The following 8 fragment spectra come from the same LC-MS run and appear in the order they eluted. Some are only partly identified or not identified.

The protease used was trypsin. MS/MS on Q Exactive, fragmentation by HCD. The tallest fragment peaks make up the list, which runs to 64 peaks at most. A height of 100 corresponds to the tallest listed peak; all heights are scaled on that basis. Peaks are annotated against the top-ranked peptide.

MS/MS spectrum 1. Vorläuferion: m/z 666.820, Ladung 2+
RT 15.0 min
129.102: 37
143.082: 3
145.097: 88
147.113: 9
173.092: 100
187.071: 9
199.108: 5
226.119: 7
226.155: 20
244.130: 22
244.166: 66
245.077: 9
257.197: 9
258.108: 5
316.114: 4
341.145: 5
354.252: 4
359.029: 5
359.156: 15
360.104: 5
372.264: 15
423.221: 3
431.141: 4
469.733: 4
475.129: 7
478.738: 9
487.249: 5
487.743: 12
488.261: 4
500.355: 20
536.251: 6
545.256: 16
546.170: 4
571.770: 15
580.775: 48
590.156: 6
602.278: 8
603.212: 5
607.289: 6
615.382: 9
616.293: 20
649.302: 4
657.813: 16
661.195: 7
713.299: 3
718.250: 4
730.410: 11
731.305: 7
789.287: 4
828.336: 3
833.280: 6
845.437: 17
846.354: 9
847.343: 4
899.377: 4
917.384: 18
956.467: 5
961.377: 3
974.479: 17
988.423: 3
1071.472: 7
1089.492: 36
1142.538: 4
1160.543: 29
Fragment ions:
  147.113 y1 +K
  244.166 y2 +P
  372.264 y3 +K
  500.355 y4 +K
  615.382 y5 +D
  730.410 y6 +D
  845.437 y7 +D
  423.221 y7^2+
  974.479 y8 +E
  487.743 y8^2+
  545.256 y9^2+ +D
  1160.543 y10 +A
  580.775 y10^2+
  616.293 y11^2+ +A
  173.092 b2 +TA
  244.130 b3 +A
  359.156 b4 +D
  718.250 b7 +EDD
  833.280 b8 +D
  961.377 b9 +K
  129.102 y1-H2O
  226.155 y2-H2O
  354.252 y3-H2O
  956.467 y8-H2O
  478.738 y8-H2O^2+
  536.251 y9-H2O^2+
  1142.538 y10-H2O
  571.770 y10-H2O^2+
  607.289 y11-H2O^2+
  226.119 b3-H2O
  341.145 b4-H2O
  145.097 a2
  657.813 precursor-H2O^2+
  143.082 int(AA)
  187.071 int(AD)
  245.077 int(DE)
  257.197 int(KK)
  258.108 int(AAD)
  316.114 int(ADE)
  360.104 int(DED)
  431.141 int(ADED)
  475.129 int(DEDD)
  487.249 int(DDKK)
Candidate sequences:
* TAADEDDDKKPK	secure
Cleavages seen: 11 of 11; Measured neutral mass: 1331.625 Da

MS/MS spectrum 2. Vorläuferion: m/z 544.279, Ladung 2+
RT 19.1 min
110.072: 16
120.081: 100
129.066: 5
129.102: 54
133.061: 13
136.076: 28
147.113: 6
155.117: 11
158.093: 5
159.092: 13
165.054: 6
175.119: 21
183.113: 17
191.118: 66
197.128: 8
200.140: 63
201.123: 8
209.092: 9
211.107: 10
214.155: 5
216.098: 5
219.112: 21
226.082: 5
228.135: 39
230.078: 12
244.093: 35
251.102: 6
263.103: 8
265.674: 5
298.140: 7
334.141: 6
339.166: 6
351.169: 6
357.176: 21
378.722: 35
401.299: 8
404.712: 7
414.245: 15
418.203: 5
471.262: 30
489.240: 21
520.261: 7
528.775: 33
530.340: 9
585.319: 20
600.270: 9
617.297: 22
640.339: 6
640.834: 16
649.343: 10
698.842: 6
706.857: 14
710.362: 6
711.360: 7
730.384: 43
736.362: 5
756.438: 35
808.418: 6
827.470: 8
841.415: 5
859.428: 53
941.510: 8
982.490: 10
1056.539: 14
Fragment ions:
  175.119 y1 +R
  418.203 y3 +QD
  489.240 y4 +A
  617.297 y5 +Q
  730.384 y6 +L
  859.428 y7 +E
  228.135 b2 +NL
  357.176 b3 +E
  158.093 y1-NH3
  600.270 y5-NH3
  841.415 y7-H2O
  211.107 b2-NH3
  339.166 b3-H2O
  200.140 a2
Candidate sequences:
* NLELQAQDR at M+1	probable
Cleavages seen: 6 of 8; Measured neutral mass: 1086.543 Da (M+1 peak)

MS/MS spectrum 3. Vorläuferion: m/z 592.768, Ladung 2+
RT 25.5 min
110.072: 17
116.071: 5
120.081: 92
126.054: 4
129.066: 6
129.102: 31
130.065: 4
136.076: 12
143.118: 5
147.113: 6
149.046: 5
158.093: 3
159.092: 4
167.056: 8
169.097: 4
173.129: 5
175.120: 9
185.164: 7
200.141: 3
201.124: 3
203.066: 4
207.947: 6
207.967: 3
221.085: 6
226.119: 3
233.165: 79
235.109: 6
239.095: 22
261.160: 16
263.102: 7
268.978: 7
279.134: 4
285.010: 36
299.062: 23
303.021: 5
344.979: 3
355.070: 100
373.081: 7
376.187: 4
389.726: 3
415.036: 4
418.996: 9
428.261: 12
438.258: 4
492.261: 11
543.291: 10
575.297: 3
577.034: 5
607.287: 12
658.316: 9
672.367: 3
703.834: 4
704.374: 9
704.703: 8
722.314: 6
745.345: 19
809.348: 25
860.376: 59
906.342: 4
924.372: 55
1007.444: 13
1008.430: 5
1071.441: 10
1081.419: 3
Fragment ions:
  175.120 y1 +R
  492.261 y4 +AM[+15.9949]V
  607.287 y5 +D
  722.314 y6 +D
  809.348 y7 +S
  924.372 y8 +D
  1071.441 y9 +F
  261.160 b2 +LF
  376.187 b3 +D
  158.093 y1-NH3
  428.261 y4-CH4SO
  543.291 y5-CH4SO
  658.316 y6-CH4SO
  745.345 y7-CH4SO
  860.376 y8-CH4SO
  1007.444 y9-CH4SO
  233.165 a2
  120.081 imm(F)
Candidate sequences:
* LFDSDDAM[+15.9949]VR	secure
Cleavages seen: 7 of 9; Measured neutral mass: 1183.521 Da

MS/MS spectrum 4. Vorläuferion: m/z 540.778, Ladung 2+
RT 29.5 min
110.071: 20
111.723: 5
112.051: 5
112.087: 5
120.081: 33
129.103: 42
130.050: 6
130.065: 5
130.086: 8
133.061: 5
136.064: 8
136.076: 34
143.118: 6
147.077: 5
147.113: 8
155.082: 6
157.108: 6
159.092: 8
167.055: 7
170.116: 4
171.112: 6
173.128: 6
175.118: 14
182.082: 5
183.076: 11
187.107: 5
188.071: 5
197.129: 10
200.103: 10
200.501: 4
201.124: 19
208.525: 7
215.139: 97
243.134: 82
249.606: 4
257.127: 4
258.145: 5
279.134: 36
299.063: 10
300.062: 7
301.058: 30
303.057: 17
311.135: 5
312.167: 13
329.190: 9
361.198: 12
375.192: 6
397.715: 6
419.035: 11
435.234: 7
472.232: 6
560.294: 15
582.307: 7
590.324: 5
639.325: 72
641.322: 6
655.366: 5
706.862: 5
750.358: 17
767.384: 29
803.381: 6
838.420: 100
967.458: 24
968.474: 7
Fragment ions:
  182.082 y1 +Y
  279.134 y2 +P
  435.234 y3 +R
  582.307 y4 +F
  639.325 y5 +G
  767.384 y6 +Q
  838.420 y7 +A
  967.458 y8 +E
  243.134 b2 +LE
  750.358 y6-NH3
  215.139 a2
  200.103 int(AQ)
  361.198 int(GFR)
  112.087 imm(R-NH3)
  120.081 imm(F)
  136.076 imm(Y)
Candidate sequences:
* LEAQGFRPY	secure
Cleavages seen: 8 of 8; Measured neutral mass: 1079.541 Da

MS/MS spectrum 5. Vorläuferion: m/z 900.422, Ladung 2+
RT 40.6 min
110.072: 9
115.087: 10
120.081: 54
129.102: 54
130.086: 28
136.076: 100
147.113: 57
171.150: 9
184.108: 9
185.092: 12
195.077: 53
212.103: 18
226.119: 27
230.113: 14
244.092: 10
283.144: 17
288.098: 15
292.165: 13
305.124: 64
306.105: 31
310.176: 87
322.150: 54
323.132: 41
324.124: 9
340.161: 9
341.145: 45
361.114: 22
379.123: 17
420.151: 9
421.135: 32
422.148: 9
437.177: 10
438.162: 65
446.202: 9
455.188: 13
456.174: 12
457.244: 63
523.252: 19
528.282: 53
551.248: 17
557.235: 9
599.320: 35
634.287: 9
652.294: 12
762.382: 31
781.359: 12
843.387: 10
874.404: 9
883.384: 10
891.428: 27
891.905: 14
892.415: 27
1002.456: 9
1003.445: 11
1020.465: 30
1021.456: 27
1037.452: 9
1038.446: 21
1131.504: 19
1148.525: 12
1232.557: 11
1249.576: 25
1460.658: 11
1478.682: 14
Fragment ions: no ion series assigned
Candidate sequences: none found
Measured neutral mass: 1798.829 Da

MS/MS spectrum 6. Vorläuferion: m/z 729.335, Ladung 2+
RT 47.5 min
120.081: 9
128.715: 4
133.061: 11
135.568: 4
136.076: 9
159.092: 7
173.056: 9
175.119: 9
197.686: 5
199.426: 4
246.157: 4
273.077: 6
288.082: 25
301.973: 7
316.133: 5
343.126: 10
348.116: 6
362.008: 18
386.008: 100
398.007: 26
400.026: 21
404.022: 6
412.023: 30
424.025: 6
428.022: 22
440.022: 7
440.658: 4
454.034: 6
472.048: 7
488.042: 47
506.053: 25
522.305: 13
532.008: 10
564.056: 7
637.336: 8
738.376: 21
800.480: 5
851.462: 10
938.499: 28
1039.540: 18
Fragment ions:
  175.119 y1 +R
  246.157 y2 +A
  522.305 y4 +YI
  637.336 y5 +D
  738.376 y6 +T
  851.462 y7 +L
  938.499 y8 +S
  1039.540 y9 +T
  173.056 b2 +GD
  288.082 b3 +D
  136.076 imm(Y)
Candidate sequences:
* GDDMTSLTDYIAR	secure
Cleavages seen: 10 of 12; Measured neutral mass: 1456.655 Da

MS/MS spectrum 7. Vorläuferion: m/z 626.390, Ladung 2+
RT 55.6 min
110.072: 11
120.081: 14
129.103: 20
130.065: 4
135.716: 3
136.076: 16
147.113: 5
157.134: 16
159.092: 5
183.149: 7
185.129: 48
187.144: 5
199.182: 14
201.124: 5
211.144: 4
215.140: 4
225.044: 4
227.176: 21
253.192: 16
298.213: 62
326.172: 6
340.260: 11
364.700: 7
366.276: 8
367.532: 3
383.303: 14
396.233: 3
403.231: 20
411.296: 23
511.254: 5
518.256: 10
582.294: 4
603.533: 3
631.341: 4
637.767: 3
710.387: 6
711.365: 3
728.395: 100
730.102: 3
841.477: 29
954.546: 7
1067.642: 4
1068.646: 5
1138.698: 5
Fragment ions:
  147.113 y1 +K
  403.231 y4 +GQA
  518.256 y5 +N[+0.9840]
  631.341 y6 +L
  728.395 y7 +P
  364.700 y7^2+
  841.477 y8 +L
  1067.642 y10 +LL
  185.129 b2 +IA
  298.213 b3 +L
  411.296 b4 +L
  129.103 y1-H2O
  201.124 y2-NH3
  711.365 y7-NH3
  157.134 a2
  383.303 a4
  183.149 int(LP-CO)
  199.182 int(LL-CO)
  211.144 int(LP)
  227.176 int(LL)
  326.172 int(PLN[+0.9840])
  340.260 int(LLL)
  511.254 int(PLN[+0.9840]GQ)
  1068.646 y10 isotope
Candidate sequences:
* IALLLPLN[+0.9840]GQAK	secure
Cleavages seen: 8 of 11; Measured neutral mass: 1250.765 Da

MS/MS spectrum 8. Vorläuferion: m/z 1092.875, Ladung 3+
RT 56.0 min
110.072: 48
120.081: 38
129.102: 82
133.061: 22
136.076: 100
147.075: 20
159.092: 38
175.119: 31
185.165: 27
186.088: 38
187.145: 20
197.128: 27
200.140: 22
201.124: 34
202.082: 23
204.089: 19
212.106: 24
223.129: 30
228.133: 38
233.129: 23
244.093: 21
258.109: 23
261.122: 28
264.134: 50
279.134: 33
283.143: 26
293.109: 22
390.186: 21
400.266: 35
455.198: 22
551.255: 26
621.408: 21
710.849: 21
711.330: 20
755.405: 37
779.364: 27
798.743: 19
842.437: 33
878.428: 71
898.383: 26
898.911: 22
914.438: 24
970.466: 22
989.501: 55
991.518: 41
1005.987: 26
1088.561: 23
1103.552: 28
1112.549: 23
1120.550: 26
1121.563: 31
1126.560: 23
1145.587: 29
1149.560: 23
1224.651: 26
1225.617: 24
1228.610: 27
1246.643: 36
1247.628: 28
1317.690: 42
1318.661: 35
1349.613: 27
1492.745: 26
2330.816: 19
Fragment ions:
  175.119 y1 +R
  400.266 y3 +PK
  755.405 y6 +PEE
  842.437 y7 +S
  989.501 y8 +F
  1088.561 y9 +V
  1145.587 y10 +G
  1246.643 y11 +T
  1317.690 y12 +A
  1224.651 y22^2+
  455.198 b3 +QYY
  1228.610 y11-H2O
  970.466 b16-H2O^2+
  1005.987 b17-H2O^2+
  264.134 a2
  110.072 imm(H)
  120.081 imm(F)
  136.076 imm(Y)
Candidate sequences:
* QYYEQDPELHQALTQIATGVFSPEEPKR at M+2	favoured
* QYYEQ[+0.9840]DPELHQALTQIATGVFSPEEPKR at M+1	outside chance
Deamidation and a 13C precursor both add about 1 Da.
Measured neutral mass: 3275.603 Da (M+2 peak)